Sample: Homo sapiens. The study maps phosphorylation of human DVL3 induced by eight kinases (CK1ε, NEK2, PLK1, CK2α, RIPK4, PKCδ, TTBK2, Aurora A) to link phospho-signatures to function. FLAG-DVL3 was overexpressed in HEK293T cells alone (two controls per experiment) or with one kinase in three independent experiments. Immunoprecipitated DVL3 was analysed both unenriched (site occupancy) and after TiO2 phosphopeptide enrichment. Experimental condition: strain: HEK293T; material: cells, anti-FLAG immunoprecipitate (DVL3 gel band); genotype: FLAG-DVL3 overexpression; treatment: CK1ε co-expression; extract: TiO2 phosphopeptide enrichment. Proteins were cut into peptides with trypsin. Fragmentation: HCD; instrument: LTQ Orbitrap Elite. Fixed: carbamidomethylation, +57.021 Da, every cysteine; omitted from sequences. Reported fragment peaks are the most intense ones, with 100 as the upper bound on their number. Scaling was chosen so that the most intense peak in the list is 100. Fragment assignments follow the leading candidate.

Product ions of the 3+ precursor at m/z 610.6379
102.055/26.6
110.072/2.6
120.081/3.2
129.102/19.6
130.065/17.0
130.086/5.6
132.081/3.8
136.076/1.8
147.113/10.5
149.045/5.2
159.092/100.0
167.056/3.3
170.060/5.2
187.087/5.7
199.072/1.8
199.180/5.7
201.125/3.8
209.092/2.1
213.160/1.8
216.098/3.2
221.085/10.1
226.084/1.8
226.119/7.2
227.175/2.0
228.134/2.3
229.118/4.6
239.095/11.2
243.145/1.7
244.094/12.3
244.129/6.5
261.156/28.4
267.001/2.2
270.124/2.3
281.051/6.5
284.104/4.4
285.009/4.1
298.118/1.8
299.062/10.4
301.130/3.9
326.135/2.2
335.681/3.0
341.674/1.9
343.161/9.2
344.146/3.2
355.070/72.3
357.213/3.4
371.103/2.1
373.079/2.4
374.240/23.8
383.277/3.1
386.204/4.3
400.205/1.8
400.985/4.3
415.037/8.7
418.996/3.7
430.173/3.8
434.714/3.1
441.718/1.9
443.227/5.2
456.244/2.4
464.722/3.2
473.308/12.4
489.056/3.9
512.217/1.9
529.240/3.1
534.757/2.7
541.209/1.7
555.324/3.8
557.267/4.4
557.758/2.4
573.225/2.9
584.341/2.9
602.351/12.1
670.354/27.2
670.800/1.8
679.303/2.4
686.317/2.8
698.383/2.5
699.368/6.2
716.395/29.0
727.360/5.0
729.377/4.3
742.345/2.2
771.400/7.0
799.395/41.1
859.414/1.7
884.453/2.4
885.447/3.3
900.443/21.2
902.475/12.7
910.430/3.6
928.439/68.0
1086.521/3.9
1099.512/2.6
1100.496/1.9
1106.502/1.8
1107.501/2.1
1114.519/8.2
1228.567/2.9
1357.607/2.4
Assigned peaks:
* 147.113 = y1
* 261.156 = y2
* 374.240 = y3
* 473.308 = y4
* 602.351 = y5
* 716.395 = y6
* 902.475 = y7
* 227.175 = b2
* 383.277 = b3
* 555.324 = b5
* 670.354 = b6
* 335.681 = b6++
* 799.395 = b7
* 400.205 = b7++
* 928.439 = b8
* 464.722 = b8++
* 1114.519 = b9
* 557.758 = b9++
* 1228.567 = b10
* 1357.607 = b11
* 679.303 = b11++
* 129.102 = y1-H2O
* 130.086 = y1-NH3
* 243.145 = y2-H2O
* 244.129 = y2-NH3
* 357.213 = y3-NH3
* 584.341 = y5-H2O
* 698.383 = y6-H2O
* 699.368 = y6-NH3
* 885.447 = y7-NH3
* 443.227 = y7-NH3++
* 910.430 = b8-H2O
* 199.180 = a2
* 771.400 = a7
* 900.443 = a8
* 1086.521 = a9
* 201.125 = int EV-CO
* 213.160 = int VL
* 216.098 = int NE-CO
* 226.084 = int NE-H2O
* 228.134 = int LN
* 229.118 = int EV
* 244.094 = int NE
* 301.130 = int WN
* 343.161 = int NEV
* 430.173 = int EWN
* 456.244 = int NEVL
* 529.240 = int WNEV
* 102.055 = immonium E
* 159.092 = immonium W
Interpretation: IIRGDDEEWNEVLNK - confident
Modified residues: none; Formula: C79H124N22O28; Calculated monoisotopic mass: 1828.8955 Da; Share of listed intensity explained: 68%; Backbone bonds with an ion: 12 of 14; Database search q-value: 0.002; Source protein: RNA cytidine acetyltransferase (NAT10, Q9H0A0); Residues: 964-978; Protein's organism: Homo sapiens; Measured neutral mass: 1828.892 Da; Cleavage: one end was not made by the enzyme; Residues the ladder does not order: G4-D5